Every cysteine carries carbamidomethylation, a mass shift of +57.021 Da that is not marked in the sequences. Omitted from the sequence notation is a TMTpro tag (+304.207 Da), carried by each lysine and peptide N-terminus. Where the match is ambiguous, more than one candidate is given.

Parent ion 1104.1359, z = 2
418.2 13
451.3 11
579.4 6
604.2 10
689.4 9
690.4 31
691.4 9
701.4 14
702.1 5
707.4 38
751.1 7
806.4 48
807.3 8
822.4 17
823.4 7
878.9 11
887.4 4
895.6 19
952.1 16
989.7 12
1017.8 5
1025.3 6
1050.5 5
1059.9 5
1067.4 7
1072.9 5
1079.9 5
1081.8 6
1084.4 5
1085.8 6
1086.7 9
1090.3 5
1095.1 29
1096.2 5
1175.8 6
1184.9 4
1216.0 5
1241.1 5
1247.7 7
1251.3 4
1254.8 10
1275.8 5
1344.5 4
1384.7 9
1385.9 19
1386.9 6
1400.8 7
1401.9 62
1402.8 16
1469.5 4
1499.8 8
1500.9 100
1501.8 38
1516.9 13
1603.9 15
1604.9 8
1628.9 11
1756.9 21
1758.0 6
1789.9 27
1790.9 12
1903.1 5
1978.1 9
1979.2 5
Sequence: LWSDFKDQQK
How sure: 0.99
Alternatives: -
Mods: only the fixed ones; Monoisotopic mass: 2206.2568 Da; Intensity explained: 77%; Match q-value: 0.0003; Taxon: Homo sapiens; Observed mass: 2206.257 Da; Residues whose order the peaks leave open: none
Fragment matches:
418.2 → b1
451.3 → y1
579.4 → y2
604.2 → b2
689.4 → y3-H2O
690.4 → y3-NH3
701.4 → y6 2+
707.4 → y3
806.4 → b4
807.3 → b4 isotope
822.4 → y4
823.4 → y4 isotope
878.9 → b9 2+
895.6 → y9 2+
1095.1 → precursor-H2O 2+
1254.8 → y5
1384.7 → y6-NH3
1385.9 → b6
1386.9 → b6 isotope
1401.9 → y6
1402.8 → y6 isotope
1499.8 → y7-NH3
1500.9 → b7
1501.8 → b7 isotope
1516.9 → y7
1603.9 → y8
1604.9 → y8 isotope
1628.9 → b8
1756.9 → b9
1758.0 → b9 isotope
1789.9 → y9
1790.9 → y9 isotope

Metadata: Sample source (organism): Homo sapiens. Experimental condition: strain: HEK293A; material: cells; extract: streptavidin pulldown of biotinylated proteins; multiplexed conditions: Galphaq(Q209L)-TurboID, Galphaq(wild type)-TurboID, TurboID-CaaX control. enzyme=trypsin. Spectra were acquired by CID fragmentation; the instrument was Orbitrap Fusion. Fragment m/z values are accurate only to about 0.5.